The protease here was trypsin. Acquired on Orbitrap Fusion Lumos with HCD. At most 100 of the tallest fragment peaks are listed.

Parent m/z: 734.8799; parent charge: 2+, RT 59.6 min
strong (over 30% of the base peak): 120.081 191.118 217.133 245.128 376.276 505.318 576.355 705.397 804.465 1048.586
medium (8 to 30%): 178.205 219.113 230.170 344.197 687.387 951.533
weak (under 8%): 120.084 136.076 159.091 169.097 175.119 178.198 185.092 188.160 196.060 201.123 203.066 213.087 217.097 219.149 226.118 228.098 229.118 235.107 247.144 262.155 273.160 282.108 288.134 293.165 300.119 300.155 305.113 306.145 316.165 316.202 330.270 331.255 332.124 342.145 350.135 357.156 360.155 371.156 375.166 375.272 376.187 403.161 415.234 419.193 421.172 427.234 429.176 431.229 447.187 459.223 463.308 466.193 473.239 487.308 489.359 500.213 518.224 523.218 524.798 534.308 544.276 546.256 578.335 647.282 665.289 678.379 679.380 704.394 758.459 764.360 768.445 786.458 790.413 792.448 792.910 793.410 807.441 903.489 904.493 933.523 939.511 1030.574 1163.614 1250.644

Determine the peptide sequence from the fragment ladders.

Since the precursor at m/z 734.8799 has charge 2+, its neutral mass is 1467.745 Da.

Here is the y series, read from the C-terminus and starting from water plus a proton (19.018):
y1 376.276: +357.258 = K(+229.16)
y2 505.318: +129.042 = E
y3 576.355: +71.037 = A
y4 705.397: +129.042 = E
y5 804.465: +99.068 = V
y6 951.533: +147.068 = F
y7 1048.586: +97.053 = P
y8 1163.614: +115.028 = D
y9 1250.644: +87.030 = S
The whole peptide (MH+) lies 218.11 above the last y ion, matching a gap (could be A + F, in either order)

b-ion ladder, read starting at the N-terminus, from a single proton (1.007):
b2 219.113: +218.106 = a gap (could be A + F, in either order)
b3 306.145: +87.032 = S
b4 421.172: +115.027 = D
b5 518.224: +97.052 = P
b6 665.289: +147.065 = F
b7 764.360: +99.071 = V

So far the sequence reads [218.106 Da]SDPFVEAEK(tmt), with masses in place of the unread parts.

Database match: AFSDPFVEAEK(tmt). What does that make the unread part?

218.106: AF, 218.106 by calculation
Peptide mass: 1467.745 Da (calculated).

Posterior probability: 99%
Fragment annotation: 120.08 imm. F, 185.09 int(DP-CO), 191.12 a(2), 201.12 int(VE-CO), 203.07 int(SD), 213.09 int(DP), 217.10 int(FS-H2O), 217.13 int(PF-CO), 219.11 b(2), 219.15 int(FV-CO), 229.12 int(VE), 230.17 tag ion, 235.11 int(FS), 245.13 int(PF), 247.14 int(FV), 282.11 int(SDP-H2O), 288.13 b(3)-H2O, 300.12 int(SDP), 300.16 int(VEA), 306.15 b(3), 332.12 int(FSD-H2O), 344.20 int(PFV), 350.14 int(FSD), 360.16 int(DPF), 376.19 int(FVE), 376.28 y(1), 403.16 b(4)-H2O, 421.17 b(4), 447.19 int(FSDP), 459.22 int(DPFV), 473.24 int(PFVE), 487.31 y(2)-H2O, 500.21 b(5)-H2O, 505.32 y(2), 518.22 b(5), 524.80 y(7)++, 544.28 int(PFVEA), 576.36 y(3), 647.28 b(6)-H2O, 665.29 b(6), 687.39 y(4)-H2O, 705.40 y(4), 764.36 b(7), 786.46 y(5)-H2O, 804.47 y(5), 933.52 y(6)-H2O, 951.53 y(6), 1030.57 y(7)-H2O, 1048.59 y(7), 1163.61 y(8), 1250.64 y(9)